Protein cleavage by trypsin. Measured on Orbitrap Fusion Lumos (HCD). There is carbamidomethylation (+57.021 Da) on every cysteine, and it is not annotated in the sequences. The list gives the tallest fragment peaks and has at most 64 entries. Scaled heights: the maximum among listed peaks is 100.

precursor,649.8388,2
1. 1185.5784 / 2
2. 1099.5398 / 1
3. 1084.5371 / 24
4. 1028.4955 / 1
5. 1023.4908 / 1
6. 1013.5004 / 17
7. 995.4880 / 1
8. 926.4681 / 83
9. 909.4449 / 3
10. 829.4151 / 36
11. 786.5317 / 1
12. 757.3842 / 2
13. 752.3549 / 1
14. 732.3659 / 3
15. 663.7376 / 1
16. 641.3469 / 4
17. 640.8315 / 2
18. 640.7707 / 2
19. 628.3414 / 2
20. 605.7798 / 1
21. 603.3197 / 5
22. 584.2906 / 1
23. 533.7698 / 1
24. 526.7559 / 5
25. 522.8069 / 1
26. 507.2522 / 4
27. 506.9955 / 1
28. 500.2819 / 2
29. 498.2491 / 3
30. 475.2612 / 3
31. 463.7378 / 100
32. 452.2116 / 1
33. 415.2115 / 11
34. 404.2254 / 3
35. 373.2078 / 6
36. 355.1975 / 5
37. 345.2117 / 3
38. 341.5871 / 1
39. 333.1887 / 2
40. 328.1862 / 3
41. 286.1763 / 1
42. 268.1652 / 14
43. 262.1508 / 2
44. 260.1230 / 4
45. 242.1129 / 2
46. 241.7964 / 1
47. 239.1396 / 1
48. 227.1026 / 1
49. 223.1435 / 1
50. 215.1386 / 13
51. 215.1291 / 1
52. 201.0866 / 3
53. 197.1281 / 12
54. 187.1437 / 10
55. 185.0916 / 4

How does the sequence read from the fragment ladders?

Taking the precursor at m/z 649.8388 with its charge of 2+, we get a neutral mass of 1297.663 Da.

y series, reading in from the C-terminus, initial value water plus a proton (19.018):
y2 262.1508: +243.1330 = perhaps D + K, or R + S (order unknown)
y3 333.1887: +71.0379 = A
y4 404.2254: +71.0367 = A
y5 475.2612: +71.0358 = A
y6 603.3197: +128.0585 = Q
y7 732.3659: +129.0462 = E
y8 829.4151: +97.0492 = P
y9 926.4681: +97.0530 = P
y10 1013.5004: +87.0323 = S
y11 1084.5371: +71.0367 = A
y12 1185.5784: +101.0413 = T
Mass difference, last y ion to MH+: 113.09 = L/I

b series | from N-terminus | start H+ (1.007):
b2 215.1386: +214.1313 = perhaps L/I + T (order unknown)
b3 286.1763: +71.0377 = A
b4 373.2078: +87.0315 = S

These steps get as far as LTASPPEQAAA[243.1330 Da], leaving the gaps open. Any L could be I.

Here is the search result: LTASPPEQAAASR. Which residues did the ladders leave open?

243.1330 Da is SR, whose residues add up to 243.133.
The peptide's calculated mass is 1297.663 Da.

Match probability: 0.99
Assignments:
int. SP	185.0916
a2	187.1437
b2-H2O	197.1281
b2	215.1386
int. PE	227.1026
int. TAS-H2O	242.1129
int. TAS	260.1230
y2	262.1508
b3-H2O	268.1652
b3	286.1763
y3	333.1887
a4	345.2117
b4-H2O	355.1975
b4	373.2078
y4	404.2254
y8 2+	415.2115
int. PPEQ	452.2116
y9 2+	463.7378
y5	475.2612
y10-H2O 2+	498.2491
y10 2+	507.2522
y11-H2O 2+	533.7698
y12-H2O 2+	584.2906
y6	603.3197
parent-H2O 2+	640.8315
y7	732.3659
y8	829.4151
y9-NH3	909.4449
y9	926.4681
y10-H2O	995.4880
y10	1013.5004
y11	1084.5371
y12	1185.5784